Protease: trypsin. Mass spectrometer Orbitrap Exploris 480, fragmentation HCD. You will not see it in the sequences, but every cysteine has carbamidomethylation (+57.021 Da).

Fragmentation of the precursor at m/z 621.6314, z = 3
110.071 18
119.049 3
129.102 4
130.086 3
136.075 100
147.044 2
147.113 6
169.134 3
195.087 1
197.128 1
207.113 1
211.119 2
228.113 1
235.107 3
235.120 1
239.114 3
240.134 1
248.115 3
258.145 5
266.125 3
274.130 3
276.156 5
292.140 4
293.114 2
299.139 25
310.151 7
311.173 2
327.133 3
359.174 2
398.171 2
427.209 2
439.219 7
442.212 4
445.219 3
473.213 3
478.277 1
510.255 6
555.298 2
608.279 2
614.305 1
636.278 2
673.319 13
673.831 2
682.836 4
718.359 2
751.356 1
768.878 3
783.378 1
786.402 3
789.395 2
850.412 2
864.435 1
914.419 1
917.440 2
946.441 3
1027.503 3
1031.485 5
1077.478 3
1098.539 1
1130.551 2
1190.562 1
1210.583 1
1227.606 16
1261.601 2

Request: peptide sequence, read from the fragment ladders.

Converting the precursor at m/z 621.6314 (3+) to neutral mass gives 1861.872 Da.

y ladder, read from the C-terminal end, beginning with water plus a proton (19.018):
y1 147.113: +128.095 = K
y2 276.156: +129.043 = E
y3 439.219: +163.063 = Y
y4 510.255: +71.036 = A
y5 673.319: +163.064 = Y
y6 786.402: +113.083 = L/I
y7 917.440: +131.038 = M
y8 1031.485: +114.045 = N
y9 1130.551: +99.066 = V
y10 1227.606: +97.055 = P
Subtracting the last y ion from MH+: 635.27 = a gap (residues unknown)

For the b series, read from the N-terminus and start from a proton (1.007):
b2 327.133: +326.126 = tentatively Y + Y
b3 398.171: +71.038 = A
b5 636.278: +238.107 = possibly H + T
b ion 946.441: +310.163 = a gap (residues unknown)
b ion 1077.478: +131.037 = M
b ion 1190.562: +113.084 = L/I

Partial sequence: [326.126 Da]A[238.107 Da]PVNMLYAYEK. L stands for leucine or isoleucine, which have the same mass.

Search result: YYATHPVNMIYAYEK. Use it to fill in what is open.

326.126: YY, 326.127 by calculation
238.107: TH, 238.107 by calculation
Whole peptide: calculated 1861.871 Da, measured 1861.872.

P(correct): 99%
Identified fragments:
147.113 y1
276.156 y2
439.219 y3
510.255 y4
673.319 y5
786.402 y6
917.440 y7
1031.485 y8
1130.551 y9
1227.606 y10
614.305 y10(2+)
682.836 y11(2+)
768.878 y13(2+)
850.412 y14(2+)
327.133 b2
398.171 b3
636.278 b5
946.441 b8
1077.478 b9
1190.562 b10
129.102 y1-H2O
130.086 y1-NH3
258.145 y2-H2O
1210.583 y10-NH3
673.831 y11-H2O(2+)
299.139 a2
608.279 a5
169.134 int(PV-CO)
197.128 int(PV)
207.113 int(YA-CO)
211.119 int(TH-CO)
235.107 int(YA)
235.120 int(HP)
239.114 int(TH)
292.140 int(ATH-H2O)
293.114 int(YE)
310.151 int(ATH)
311.173 int(PVN)
359.174 int(NMI)
442.212 int(PVNM)
473.213 int(YATH)
555.298 int(PVNMI)
718.359 int(PVNMIY)
110.071 imm(H)
136.075 imm(Y)